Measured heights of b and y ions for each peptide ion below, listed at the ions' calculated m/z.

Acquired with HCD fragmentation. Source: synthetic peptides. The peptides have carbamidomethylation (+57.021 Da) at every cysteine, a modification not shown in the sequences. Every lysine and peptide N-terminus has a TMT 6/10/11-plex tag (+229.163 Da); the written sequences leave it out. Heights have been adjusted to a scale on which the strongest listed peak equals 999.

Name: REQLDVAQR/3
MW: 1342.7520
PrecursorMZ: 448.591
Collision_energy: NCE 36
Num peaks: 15
175.119 320 y1
193.639 70 b1(2+)
303.178 50 y2
374.215 250 y3
436.245 999 b5(2+)
473.283 430 y4
485.780 230 b6(2+)
515.314 160 b2
521.298 170 b7(2+)
585.327 80 b8(2+)
588.310 400 y5
701.394 80 y6
871.484 90 b5
958.495 70 y8
1041.589 60 b7

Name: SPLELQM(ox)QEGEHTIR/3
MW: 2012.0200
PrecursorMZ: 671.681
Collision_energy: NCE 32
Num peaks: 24
175.119 180 y1
263.658 30 y4(2+)
288.203 60 y2
317.202 90 b1
356.690 80 y6(2+)
389.251 110 y3
421.212 20 y7(2+)
485.241 30 y8(2+)
526.310 130 y4
527.339 180 b3
558.759 110 y9(2+)
622.788 30 y10(2+)
656.382 999 b4
679.330 40 y11(2+)
712.374 390 y6
769.466 440 b5
812.896 40 b12(2+)
841.416 350 y7
897.524 310 b6
969.475 280 y8
1044.560 60 b7
1116.510 170 y9
1244.569 30 y10
1487.725 20 b11

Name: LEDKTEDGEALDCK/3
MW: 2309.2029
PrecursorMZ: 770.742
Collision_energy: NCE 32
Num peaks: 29
343.254 67 b1
376.276 78 y1
472.297 67 b2
472.794 44 b4(2+)
523.318 44 b5(2+)
536.306 466 y2
587.324 278 b3
587.840 144 b6(2+)
645.353 999 b7(2+)
651.333 178 y3
673.864 55 b8(2+)
738.385 311 b9(2+)
764.417 133 y4
773.904 222 b10(2+)
830.446 122 b11(2+)
835.455 133 y5
862.451 311 y11(2+)
887.959 389 b12(2+)
919.964 55 y12(2+)
964.497 22 y6
967.974 22 b13(2+)
984.485 78 y13(2+)
1021.519 377 y7
1136.546 67 y8
1265.588 11 y9
1289.699 33 b7
1366.636 22 y10
1475.763 11 b9
1774.911 11 b12

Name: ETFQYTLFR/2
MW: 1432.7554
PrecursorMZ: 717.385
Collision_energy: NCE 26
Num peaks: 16
175.119 999 y1
322.187 100 y2
359.213 719 b1
435.271 120 y3
460.260 250 b2
536.319 100 y4
607.329 200 b3
699.382 200 y5
735.387 609 b4
827.441 190 y6
898.451 420 b5
974.509 270 y7
999.498 649 b6
1075.557 789 y8
1112.583 669 b7
1259.651 509 b8

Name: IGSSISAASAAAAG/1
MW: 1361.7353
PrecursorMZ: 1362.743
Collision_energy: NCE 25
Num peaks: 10
574.340 120 b4
687.424 340 b5
774.456 200 b6
845.493 310 b7
916.530 679 b8
1003.562 370 b9
1074.599 579 b10
1145.636 919 b11
1216.673 999 b12
1287.711 889 b13

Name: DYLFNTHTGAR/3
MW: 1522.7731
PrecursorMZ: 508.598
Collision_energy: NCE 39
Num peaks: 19
175.119 370 y1
246.156 40 y2
271.146 250 y5(2+)
303.178 360 y3
321.670 60 y6(2+)
345.197 579 b1
378.691 20 y7(2+)
404.225 989 y4
452.225 10 y8(2+)
508.260 999 b2
541.284 390 y5
621.345 839 b3
642.332 150 y6
756.375 140 y7
768.413 270 b4
882.456 180 b5
903.443 60 y8
983.504 40 b6
1016.527 10 y9

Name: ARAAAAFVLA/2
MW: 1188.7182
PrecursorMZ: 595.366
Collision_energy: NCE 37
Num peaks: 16
203.139 170 y2
302.207 10 y3
335.714 30 b5(2+)
371.232 220 b6(2+)
444.766 999 b7(2+)
445.266 270 y9(2+)
457.308 20 b2
494.301 629 b8(2+)
528.346 20 b3
550.843 140 b9(2+)
599.383 20 b4
670.420 40 b5
741.457 330 b6
888.525 919 b7
889.525 300 y9
987.594 440 b8

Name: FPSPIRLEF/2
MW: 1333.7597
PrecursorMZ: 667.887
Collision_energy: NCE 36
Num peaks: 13
166.086 20 y1
377.239 430 b1
387.729 10 y6(2+)
464.284 140 b6(2+)
474.291 20 b2
520.826 20 b7(2+)
561.323 240 b3
564.314 20 y4
585.348 160 b8(2+)
771.460 80 b5
774.451 80 y6
861.483 50 y7
958.536 999 y8

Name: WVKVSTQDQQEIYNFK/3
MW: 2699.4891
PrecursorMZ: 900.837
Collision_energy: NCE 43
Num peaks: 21
376.276 789 y1
416.250 759 b1
436.792 350 b3(2+)
486.326 240 b4(2+)
515.318 410 b2
523.344 629 y2
529.842 210 b5(2+)
580.366 110 b6(2+)
637.387 579 y3
644.395 140 b7(2+)
701.908 999 b8(2+)
765.938 340 b9(2+)
800.450 589 y4
829.967 170 b10(2+)
872.576 250 b3
894.488 110 b11(2+)
913.534 170 y5
971.644 120 b4
1042.577 70 y6
1058.676 70 b5
1402.809 60 b8

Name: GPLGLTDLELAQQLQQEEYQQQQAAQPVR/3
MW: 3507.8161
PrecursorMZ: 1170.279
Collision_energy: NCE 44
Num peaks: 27
175.119 410 y1
274.187 20 y2
287.192 150 b1
371.240 490 y3
384.244 40 b2
497.328 220 b3
499.299 110 y4
554.350 490 b4
570.336 120 y5
641.373 140 y6
667.434 290 b5
768.482 150 b6
769.432 110 y7
883.509 999 b7
897.490 100 y8
996.593 250 b8
1025.549 80 y9
1125.635 579 b9
1153.607 70 y10
1238.719 140 b10
1309.756 90 b11
1316.671 60 y11
1437.815 50 b12
1445.713 50 y12
1565.874 20 b13
1574.756 40 y13
1702.814 20 y14

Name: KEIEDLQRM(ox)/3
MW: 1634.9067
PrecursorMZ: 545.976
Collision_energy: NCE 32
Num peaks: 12
166.053 50 y1
294.218 30 b1(2+)
358.739 140 b2(2+)
415.281 70 b3(2+)
479.802 100 b4(2+)
537.316 999 b5(2+)
563.297 110 y4
593.858 230 b6(2+)
657.887 270 b7(2+)
678.324 30 y5
807.367 30 y6
920.451 20 y7

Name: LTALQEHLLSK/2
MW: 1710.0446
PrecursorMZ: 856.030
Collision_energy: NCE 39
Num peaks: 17
343.254 839 b1
376.276 809 y1
444.302 859 b2
463.308 619 y2
511.795 70 b7(2+)
515.339 999 b3
576.392 500 y3
628.423 629 b4
689.476 310 y4
756.482 669 b5
826.535 260 y5
885.524 779 b6
955.577 110 y6
1022.583 370 b7
1135.667 120 b8
1248.751 50 b9
1368.805 50 y10